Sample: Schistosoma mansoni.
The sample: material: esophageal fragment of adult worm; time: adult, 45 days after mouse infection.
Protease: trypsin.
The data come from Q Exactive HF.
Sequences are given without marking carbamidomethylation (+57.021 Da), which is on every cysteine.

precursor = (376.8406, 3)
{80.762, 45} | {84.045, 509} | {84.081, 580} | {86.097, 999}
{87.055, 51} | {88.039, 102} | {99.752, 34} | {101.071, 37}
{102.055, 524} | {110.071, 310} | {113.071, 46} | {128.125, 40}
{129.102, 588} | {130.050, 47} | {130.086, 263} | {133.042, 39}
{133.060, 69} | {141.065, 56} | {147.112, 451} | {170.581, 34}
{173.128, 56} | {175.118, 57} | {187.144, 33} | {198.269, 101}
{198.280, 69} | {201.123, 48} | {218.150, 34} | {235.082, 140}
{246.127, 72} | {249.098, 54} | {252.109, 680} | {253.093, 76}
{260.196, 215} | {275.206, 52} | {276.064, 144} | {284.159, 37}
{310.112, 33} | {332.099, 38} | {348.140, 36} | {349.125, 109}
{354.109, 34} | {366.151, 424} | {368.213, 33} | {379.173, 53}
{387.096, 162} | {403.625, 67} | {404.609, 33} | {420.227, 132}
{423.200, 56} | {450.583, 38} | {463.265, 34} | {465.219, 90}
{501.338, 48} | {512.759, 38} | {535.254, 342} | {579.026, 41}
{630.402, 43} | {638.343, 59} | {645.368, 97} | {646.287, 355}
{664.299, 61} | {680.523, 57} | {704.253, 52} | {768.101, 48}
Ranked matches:
1) NHNVEDCLK (99%)
Modified residues: only the fixed ones
Elemental formula: C45H73N15O17S
Monoisotopic mass: 1127.5030 Da
Precursor error: -2.6 ppm
Explained intensity: 77%
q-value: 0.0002
From protein: 26S proteasome non-ATPase regulatory subunit 8 (G4M1T7)
Protein positions: 23-31
Species: Schistosoma mansoni
Order not shown by the fragments: N1-H2
Peak annotations:
147.112: y1
260.196: y2
420.227: y3
535.254: y4
664.299: y5
252.109: b2
366.151: b3
465.219: b4
129.102: y1-H2O
130.086: y1-NH3
646.287: y5-H2O
235.082: b2-NH3
348.140: b3-H2O
349.125: b3-NH3
87.055: a1
276.064: internal DC
84.045: imm E-H2O
84.081: imm K-NH3
86.097: imm L/I
88.039: imm D
102.055: imm E
110.071: imm H
133.042: imm C(cam)